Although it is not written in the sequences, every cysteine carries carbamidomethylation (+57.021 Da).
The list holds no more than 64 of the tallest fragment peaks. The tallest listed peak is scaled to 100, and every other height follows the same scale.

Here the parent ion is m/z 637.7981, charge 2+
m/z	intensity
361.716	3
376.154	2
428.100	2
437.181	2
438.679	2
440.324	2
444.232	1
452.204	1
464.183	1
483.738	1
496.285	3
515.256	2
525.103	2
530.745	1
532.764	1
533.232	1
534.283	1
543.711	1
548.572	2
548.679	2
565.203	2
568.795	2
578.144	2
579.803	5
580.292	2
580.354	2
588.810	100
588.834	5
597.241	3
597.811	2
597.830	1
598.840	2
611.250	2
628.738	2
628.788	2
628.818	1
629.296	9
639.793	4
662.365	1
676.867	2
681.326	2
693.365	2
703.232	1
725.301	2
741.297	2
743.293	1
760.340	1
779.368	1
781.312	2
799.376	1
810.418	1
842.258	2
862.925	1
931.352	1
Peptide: LPREPS[Phospho]NPER 90%
PTMs: phosphorylation on S6
Molecular formula: C50H84N17O20P
Theoretical neutral mass: 1273.5816 Da
Precursor mass error: +0.0 ppm
Intensity explained: 59%
Source protein: Eukaryotic translation initiation factor 4B (EIF4B, P23588)
Location: 126-135
Species: Homo sapiens
Order not fixed by the main ion series: L1-E4, P5-S6, N7-R10
Matched peaks: 515.256 y4, 496.285 b4, 760.340 b6, 681.326 y6-H3PO4, 483.738 y8-H3PO4^2+, 662.365 b6-H3PO4, 588.810 p-H3PO4^2+, 628.788 p-H2O^2+, 629.296 p-NH3^2+

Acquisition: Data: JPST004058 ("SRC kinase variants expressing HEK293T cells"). The origin of the sample is Homo sapiens. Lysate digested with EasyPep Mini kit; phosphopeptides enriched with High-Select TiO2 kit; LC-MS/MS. Recorded for this sample: strain: HEK293T; material: cell lysate; extract: TiO2 phosphopeptide enrichment. Proteolysis was carried out with trypsin.